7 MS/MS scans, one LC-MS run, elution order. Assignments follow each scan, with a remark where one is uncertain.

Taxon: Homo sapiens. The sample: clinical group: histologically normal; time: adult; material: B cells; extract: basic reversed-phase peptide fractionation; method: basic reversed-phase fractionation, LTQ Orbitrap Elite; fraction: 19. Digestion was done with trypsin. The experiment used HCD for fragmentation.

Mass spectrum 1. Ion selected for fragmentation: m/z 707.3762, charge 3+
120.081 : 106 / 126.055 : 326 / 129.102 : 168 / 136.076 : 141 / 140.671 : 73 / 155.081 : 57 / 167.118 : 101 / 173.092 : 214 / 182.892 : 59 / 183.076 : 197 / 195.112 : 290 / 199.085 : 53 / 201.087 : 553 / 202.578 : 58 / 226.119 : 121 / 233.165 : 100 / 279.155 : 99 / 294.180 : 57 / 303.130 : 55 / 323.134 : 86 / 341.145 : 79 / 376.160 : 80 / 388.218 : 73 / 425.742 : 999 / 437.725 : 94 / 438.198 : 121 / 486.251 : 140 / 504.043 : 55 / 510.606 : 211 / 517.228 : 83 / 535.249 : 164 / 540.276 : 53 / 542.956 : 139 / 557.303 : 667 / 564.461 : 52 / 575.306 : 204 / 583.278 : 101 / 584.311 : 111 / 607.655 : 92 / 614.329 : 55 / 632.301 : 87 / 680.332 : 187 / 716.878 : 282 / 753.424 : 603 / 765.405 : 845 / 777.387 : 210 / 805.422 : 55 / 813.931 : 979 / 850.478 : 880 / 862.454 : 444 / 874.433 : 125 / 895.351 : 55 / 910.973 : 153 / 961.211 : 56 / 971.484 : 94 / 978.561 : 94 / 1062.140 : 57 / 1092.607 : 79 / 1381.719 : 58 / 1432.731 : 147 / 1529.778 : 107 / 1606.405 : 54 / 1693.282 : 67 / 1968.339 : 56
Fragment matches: y5 (557.303) | y5++ (279.155) | y7 (753.424) | y8 (850.478) | y8++ (425.742) | y9 (978.561) | y10 (1092.607) | y13++ (716.878) | y14++ (765.405) | y15++ (813.931) | y16++ (862.454) | y17++ (910.973) | y17+++ (607.655) | b2 (201.087) | y5-NH3 (540.276) | y15-NH3++ (805.422) | b2-H2O (183.076) | a2 (173.092) | int(PP-CO) (167.118) | int(PP) (195.112) | int(PQ) (226.119) | int(VPP) (294.180) | int(PQN(deam)) (341.145) | int(PPQN(deam)) (438.198) | int(PPPQN(deam)) (535.249) | int(PQN(deam)NK) (583.278) | int(PPPPPQ) (614.329) | int(PPPPQN(deam)) (632.301) | int(PPQN(deam)NK) (680.332)
Leading candidate: EAVPPPPPQN(deam)NKPPVPSTPR
Match confidence: 0.45
Other contenders: EAVPPPPPQ(deam)NNKPPVPSTPR (0.45); EAVPPPPPQNN(deam)KPPVPSTPR (0.10)
The site of the modification is ambiguous.

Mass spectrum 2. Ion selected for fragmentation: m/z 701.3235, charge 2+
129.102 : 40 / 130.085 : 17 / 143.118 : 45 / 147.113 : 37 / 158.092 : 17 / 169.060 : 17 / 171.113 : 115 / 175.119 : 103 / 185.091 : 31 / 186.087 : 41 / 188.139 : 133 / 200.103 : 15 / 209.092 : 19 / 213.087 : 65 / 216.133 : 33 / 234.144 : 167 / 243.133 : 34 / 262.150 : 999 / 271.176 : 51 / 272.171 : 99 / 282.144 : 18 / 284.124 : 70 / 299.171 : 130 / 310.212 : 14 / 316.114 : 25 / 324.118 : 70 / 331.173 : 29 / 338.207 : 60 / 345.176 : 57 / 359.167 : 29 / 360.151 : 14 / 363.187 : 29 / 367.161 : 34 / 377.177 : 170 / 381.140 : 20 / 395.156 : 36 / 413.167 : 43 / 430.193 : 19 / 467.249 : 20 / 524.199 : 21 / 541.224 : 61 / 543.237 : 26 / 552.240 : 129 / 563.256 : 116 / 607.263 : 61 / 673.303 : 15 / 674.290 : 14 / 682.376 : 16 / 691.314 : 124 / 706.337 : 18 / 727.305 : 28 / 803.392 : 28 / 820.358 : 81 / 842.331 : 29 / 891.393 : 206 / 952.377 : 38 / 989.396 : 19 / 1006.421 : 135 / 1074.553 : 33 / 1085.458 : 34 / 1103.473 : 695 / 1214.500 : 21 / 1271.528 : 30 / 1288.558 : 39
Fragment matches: y1 (175.119) | y2 (262.150) | y3 (377.177) | y4 (563.256) | y5 (691.314) | y6 (820.358) | y7 (891.393) | y8 (1006.421) | y9 (1103.473) | y9++ (552.240) | y11 (1288.558) | b2 (171.113) | b3 (299.171) | y1-NH3 (158.092) | y3-H2O (359.167) | y3-NH3 (360.151) | y5-H2O (673.303) | y5-NH3 (674.290) | y8-NH3 (989.396) | y9-H2O (1085.458) | y9-H2O++ (543.237) | y10-NH3 (1214.500) | y10-H2O++ (607.263) | y11-NH3 (1271.528) | b3-NH3 (282.144) | a2 (143.118) | a3 (271.176) | int(PD-CO) (185.091) | int(GQ) (186.087) | int(PD) (213.087) | int(PDA) (284.124) | int(DAE) (316.114) | int(PDAE) (413.167) | int(PDAEQ) (541.224) | int(PDAEQW) (727.305)
Leading candidate: LGQPDAEQWN(deam)SR
Match confidence: 0.99
Calculated monoisotopic mass: 1400.6321 Da

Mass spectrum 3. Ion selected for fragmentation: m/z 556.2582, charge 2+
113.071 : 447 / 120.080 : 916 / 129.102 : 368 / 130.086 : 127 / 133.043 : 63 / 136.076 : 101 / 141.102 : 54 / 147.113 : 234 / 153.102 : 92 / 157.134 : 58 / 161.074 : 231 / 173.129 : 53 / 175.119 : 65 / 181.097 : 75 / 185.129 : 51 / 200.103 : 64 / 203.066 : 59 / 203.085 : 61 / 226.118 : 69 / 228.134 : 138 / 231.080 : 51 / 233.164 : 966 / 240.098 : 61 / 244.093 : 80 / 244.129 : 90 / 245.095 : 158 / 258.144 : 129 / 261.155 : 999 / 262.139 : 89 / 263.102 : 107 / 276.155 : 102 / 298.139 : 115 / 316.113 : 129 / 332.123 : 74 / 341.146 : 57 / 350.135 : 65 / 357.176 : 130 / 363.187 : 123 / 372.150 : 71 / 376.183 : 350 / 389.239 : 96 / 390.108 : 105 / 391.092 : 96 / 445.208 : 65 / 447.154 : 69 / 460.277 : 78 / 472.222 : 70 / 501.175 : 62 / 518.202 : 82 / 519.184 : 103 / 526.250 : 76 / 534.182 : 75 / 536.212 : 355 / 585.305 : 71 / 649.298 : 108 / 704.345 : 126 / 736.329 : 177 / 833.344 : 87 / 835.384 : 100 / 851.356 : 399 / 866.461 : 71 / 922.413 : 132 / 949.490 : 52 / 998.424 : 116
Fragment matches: y1 (147.113) | y2 (262.139) | y4 (536.212) | y5 (649.298) | y7 (851.356) | y8 (998.424) | b3 (376.183) | b6 (736.329) | y1-H2O (129.102) | y1-NH3 (130.086) | y2-H2O (244.129) | y4-H2O (518.202) | y4-NH3 (519.184) | b4-H2O (445.208) | b7-NH3 (833.344) | a2 (233.164) | int(DS) (203.066) | int(FD) (263.102) | int(FDS-H2O) (332.123) | int(FDS) (350.135) | int(C(cam)NN(deam)) (390.108) | imm F (120.080) | imm C(cam) (133.043)
Leading candidate: LFDSIC(cam)NN(deam)K
Match confidence: 0.85
Other contenders: LFDSIC(cam)N(deam)NK (0.15)
The site of the modification is ambiguous.
Calculated monoisotopic mass: 1110.5016 Da

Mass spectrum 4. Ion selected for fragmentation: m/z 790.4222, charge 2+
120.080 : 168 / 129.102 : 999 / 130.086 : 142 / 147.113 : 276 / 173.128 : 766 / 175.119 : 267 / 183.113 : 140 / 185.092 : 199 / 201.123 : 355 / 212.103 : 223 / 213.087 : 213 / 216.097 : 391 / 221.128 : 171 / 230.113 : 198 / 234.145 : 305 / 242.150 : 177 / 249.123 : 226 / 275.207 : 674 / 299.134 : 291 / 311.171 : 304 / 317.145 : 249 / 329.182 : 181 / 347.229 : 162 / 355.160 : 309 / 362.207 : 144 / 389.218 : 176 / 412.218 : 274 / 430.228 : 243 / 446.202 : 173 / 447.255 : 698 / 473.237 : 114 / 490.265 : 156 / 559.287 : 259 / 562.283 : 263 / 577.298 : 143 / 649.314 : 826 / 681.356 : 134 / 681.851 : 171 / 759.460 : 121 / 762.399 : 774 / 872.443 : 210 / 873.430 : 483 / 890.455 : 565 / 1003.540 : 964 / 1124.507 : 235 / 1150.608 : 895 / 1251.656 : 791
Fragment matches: y1 (147.113) | y2 (275.207) | y4 (447.255) | y5 (562.283) | y6 (649.314) | y7 (762.399) | y8 (890.455) | y9 (1003.540) | y10 (1150.608) | y11 (1251.656) | b2 (201.123) | b3 (329.182) | b4 (430.228) | b5 (577.298) | y1-H2O (129.102) | y1-NH3 (130.086) | y8-H2O (872.443) | y8-NH3 (873.430) | y12-H2O++ (681.356) | y12-NH3++ (681.851) | b2-H2O (183.113) | b3-H2O (311.171) | b4-H2O (412.218) | b5-H2O (559.287) | a2 (173.128) | int(QT-H2O) (212.103) | int(SQ) (216.097) | int(TF-CO) (221.128) | int(QT) (230.113) | int(LQ) (242.150) | int(TF) (249.123) | int(SQT-H2O) (299.134) | int(SQT) (317.145) | int(TFL) (362.207) | int(FLQ) (389.218) | int(QTFL) (490.265) | imm F (120.080)
Leading candidate: LSQTFLQLSDGDKK
Match confidence: 0.99
Calculated monoisotopic mass: 1578.8253 Da

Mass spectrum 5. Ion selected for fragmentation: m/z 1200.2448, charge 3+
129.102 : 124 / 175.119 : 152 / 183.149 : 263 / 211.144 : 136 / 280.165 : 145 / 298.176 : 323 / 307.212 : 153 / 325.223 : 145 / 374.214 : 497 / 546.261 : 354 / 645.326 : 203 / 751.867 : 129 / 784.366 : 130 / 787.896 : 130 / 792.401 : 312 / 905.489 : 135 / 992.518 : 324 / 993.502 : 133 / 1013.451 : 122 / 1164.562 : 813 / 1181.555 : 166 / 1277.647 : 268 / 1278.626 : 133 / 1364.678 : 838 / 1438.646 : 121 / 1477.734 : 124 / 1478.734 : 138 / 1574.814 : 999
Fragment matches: y1 (175.119) | y4 (374.214) | y6 (546.261) | y7 (645.326) | y8 (792.401) | y9 (905.489) | y10 (992.518) | y12 (1164.562) | y13 (1277.647) | y14 (1364.678) | y16 (1574.814) | b3 (325.223) | b3-H2O (307.212) | int(PI-CO) (183.149) | int(PI) (211.144) | int(PVT-H2O) (280.165) | int(PVT) (298.176)
Leading candidate: KPVTGM(ox)WDHLQEQANDGTPISIGDSIFVGDAAGR
Match confidence: 0.90
Calculated monoisotopic mass: 3597.7158 Da

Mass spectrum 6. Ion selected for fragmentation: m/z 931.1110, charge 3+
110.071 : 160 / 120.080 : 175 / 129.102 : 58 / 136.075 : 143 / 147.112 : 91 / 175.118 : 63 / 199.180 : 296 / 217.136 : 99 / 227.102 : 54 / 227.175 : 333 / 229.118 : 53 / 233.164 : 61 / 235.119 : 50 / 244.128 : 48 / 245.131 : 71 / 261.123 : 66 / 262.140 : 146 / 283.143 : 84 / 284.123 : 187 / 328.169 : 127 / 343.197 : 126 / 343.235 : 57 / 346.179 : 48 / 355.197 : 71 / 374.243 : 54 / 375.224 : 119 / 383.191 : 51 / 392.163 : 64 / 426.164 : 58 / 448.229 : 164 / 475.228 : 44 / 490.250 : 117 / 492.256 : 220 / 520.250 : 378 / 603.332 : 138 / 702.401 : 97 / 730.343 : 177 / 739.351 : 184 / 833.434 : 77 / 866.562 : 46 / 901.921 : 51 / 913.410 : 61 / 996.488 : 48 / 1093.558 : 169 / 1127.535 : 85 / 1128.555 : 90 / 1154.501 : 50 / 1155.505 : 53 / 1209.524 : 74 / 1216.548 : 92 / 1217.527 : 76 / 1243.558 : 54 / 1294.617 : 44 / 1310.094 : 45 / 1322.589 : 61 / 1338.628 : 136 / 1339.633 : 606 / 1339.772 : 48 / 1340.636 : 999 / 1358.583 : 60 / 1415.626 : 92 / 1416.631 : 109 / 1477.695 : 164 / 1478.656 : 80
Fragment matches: y1 (147.112) | y2 (262.140) | y3 (375.224) | y4 (490.250) | y5 (603.332) | y6 (702.401) | y7 (833.434) | y9 (1093.558) | y11 (1294.617) | b2 (227.175) | b3 (374.243) | b22++ (1322.589) | y1-H2O (129.102) | y2-H2O (244.128) | y6-NH3++ (343.197) | a2 (199.180) | int(PYM) (392.163) | int(FYD) (426.164) | imm F (120.080) | imm Y (136.075)
Leading candidate: ILFYDSEQDKEQSNPYMVLDIDK selected as M+1
Match confidence: 0.85
Other contenders: anything else (0.15)
Calculated monoisotopic mass: 2789.3106 Da

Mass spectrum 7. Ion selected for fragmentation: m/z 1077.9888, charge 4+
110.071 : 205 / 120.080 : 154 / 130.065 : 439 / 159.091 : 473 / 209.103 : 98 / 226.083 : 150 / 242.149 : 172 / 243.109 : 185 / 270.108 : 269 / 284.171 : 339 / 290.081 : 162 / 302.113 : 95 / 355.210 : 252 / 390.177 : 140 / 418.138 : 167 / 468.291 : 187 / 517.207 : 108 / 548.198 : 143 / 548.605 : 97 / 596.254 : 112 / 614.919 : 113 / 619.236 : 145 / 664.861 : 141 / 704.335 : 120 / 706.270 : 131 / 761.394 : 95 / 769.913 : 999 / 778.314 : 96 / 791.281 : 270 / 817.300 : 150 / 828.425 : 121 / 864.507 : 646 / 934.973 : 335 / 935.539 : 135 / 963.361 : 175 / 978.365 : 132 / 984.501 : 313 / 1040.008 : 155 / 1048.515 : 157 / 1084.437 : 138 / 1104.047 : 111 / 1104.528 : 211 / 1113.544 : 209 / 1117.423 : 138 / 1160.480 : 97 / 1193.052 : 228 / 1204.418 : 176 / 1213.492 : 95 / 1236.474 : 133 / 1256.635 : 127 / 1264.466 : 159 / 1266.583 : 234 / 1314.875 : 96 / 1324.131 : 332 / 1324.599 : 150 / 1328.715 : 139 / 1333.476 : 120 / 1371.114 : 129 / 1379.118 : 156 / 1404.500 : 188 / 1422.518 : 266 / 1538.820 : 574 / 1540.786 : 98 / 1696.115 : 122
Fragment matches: y2 (284.171) | y3 (355.210) | y4 (468.291) | y7 (864.507) | y8 (935.539) | y14 (1538.820) | y14++ (769.913) | y17++ (934.973) | y18++ (984.501) | y21++ (1193.052) | b6 (619.236) | b7 (706.270) | b9 (963.361) | b11 (1264.466) | y14-NH3++ (761.394) | y19-NH3++ (1040.008) | y20-H2O++ (1104.047) | y20-NH3++ (1104.528) | b3-H2O (270.108) | b8-H2O (817.300) | b12-H2O (1333.476) | a11 (1236.474) | int(HA) (209.103) | int(IQ) (242.149) | int(QN) (243.109) | int(C(cam)E) (290.081) | int(DW) (302.113) | int(QNF) (390.177) | int(C(cam)EQ) (418.138) | int(C(cam)EQV) (517.207) | int(PSM(ox)SE) (548.198) | imm H (110.071) | imm F (120.080) | imm W (159.091)
Leading candidate: ATDPSM(ox)SEQDWSAIQNFC(cam)EQVNTDPNGPTHAPWLLAHK
Match confidence: 0.90
Calculated monoisotopic mass: 4307.9277 Da